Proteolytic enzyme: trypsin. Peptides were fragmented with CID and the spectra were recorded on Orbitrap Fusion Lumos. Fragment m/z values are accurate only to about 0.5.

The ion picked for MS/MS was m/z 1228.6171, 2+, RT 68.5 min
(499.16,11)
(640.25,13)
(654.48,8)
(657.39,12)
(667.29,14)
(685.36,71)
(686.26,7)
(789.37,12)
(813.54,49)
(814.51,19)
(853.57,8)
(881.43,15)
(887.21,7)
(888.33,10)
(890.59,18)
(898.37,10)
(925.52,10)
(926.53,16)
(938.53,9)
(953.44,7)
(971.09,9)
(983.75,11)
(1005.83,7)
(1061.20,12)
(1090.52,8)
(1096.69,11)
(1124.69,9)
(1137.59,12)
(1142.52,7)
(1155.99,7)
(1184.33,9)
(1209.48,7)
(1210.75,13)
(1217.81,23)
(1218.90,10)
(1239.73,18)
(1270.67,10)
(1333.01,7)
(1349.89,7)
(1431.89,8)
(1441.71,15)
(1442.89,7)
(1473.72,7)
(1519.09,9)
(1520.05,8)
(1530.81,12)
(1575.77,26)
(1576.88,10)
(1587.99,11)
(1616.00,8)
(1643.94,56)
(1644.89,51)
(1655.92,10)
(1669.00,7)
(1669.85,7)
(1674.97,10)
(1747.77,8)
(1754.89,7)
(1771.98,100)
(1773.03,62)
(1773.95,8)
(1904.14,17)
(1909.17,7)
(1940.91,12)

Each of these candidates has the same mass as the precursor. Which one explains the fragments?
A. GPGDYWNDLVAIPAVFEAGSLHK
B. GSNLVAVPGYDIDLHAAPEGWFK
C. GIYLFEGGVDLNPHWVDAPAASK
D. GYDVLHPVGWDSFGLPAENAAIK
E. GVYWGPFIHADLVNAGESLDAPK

Answer: D (GYDVLHPVGWDSFGLPAENAAIK). A count of matched b and y ions gives 4 for A, 2 for B, 2 for C, 23 for D and 2 for E.

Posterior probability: 99%
Labelled peaks: 657.39 is a6 | 667.29 is b6-H2O or y13^2 | 685.36 is b6 | 686.26 is b6 iso1 | 813.54 is y8 | 814.51 is y8 iso1 | 853.57 is a8 | 881.43 is b8 | 926.53 is y9 | 938.53 is b9 | 971.09 is b18^2 | 983.75 is y10 | 1061.20 is y20^2 | 1096.69 is a10 | 1124.69 is b10 | 1217.81 is y12 | 1218.90 is y12 iso1 | 1239.73 is b11 | 1473.72 is b13 | 1530.81 is b14 | 1575.77 is y15 | 1576.88 is y15 iso1 | 1616.00 is a15 | 1643.94 is b15 | 1644.89 is b15 iso1 | 1674.97 is y16 | 1754.89 is y17-NH3 | 1771.98 is y17 | 1773.03 is y17 iso1 | 1909.17 is y18 | 1940.91 is b18